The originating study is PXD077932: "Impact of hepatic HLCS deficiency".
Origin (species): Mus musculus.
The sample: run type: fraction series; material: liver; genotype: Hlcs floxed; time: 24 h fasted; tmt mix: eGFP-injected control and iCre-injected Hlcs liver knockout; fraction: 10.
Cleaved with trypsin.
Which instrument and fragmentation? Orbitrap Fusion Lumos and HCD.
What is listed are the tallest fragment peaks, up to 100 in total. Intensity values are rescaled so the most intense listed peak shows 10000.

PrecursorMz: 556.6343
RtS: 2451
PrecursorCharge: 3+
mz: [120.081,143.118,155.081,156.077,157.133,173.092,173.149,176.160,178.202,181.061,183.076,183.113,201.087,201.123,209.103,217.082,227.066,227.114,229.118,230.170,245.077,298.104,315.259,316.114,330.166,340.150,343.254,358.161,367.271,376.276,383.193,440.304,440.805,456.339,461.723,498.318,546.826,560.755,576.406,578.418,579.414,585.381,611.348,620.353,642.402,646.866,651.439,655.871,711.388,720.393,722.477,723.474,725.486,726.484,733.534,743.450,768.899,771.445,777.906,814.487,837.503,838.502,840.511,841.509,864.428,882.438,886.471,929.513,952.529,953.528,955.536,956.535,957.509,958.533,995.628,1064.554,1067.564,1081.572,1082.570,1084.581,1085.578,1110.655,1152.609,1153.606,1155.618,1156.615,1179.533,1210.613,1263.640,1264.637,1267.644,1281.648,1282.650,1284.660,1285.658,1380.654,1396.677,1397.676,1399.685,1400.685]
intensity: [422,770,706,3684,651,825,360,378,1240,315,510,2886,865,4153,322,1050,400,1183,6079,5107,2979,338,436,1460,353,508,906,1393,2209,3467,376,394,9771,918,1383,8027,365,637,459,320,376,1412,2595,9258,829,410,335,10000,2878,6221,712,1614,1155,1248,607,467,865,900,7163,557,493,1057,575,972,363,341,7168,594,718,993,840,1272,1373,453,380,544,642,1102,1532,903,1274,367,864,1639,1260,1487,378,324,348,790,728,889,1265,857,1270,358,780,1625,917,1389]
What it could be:
1. LDEAEDDFK[TMT6plex]K[TMT6plex], 0.99
Calculated monoisotopic mass: 1666.8820 Da; Precursor mass error: -0.5 ppm; Explained intensity: 57%; Backbone bonds with an ion: 9 of 9; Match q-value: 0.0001; Species: Mus musculus; Measured neutral mass: 1666.881 Da; Order not fixed by the main ion series: none
Fragment ions: 376.276 (y1 +K[TMT6plex]) | 733.534 (y2 +K[TMT6plex]) | 367.271 (y2²⁺) | 440.805 (y3²⁺ +F) | 995.628 (y4 +D) | 498.318 (y4²⁺) | 1110.655 (y5 +D) | 620.353 (y6²⁺ +E) | 655.871 (y7²⁺ +A) | 720.393 (y8²⁺ +E) | 777.906 (y9²⁺ +D) | 229.118 (b2 +LD) | 358.161 (b3 +E) | 546.826 (y5-H2O²⁺) | 611.348 (y6-H2O²⁺) | 646.866 (y7-H2O²⁺) | 711.388 (y8-H2O²⁺) | 768.899 (y9-H2O²⁺) | 340.150 (b3-H2O) | 201.123 (a2) | 330.166 (a3) | 173.092 (internal EA-CO) | 183.076 (internal EA-H2O) | 201.087 (internal EA) | 217.082 (internal DE-CO) | 227.066 (internal DE-H2O) | 245.077 (internal DE) | 298.104 (internal DEA-H2O) | 316.114 (internal DEA) | 120.081 (immonium F) | 230.170 (cleaved tag)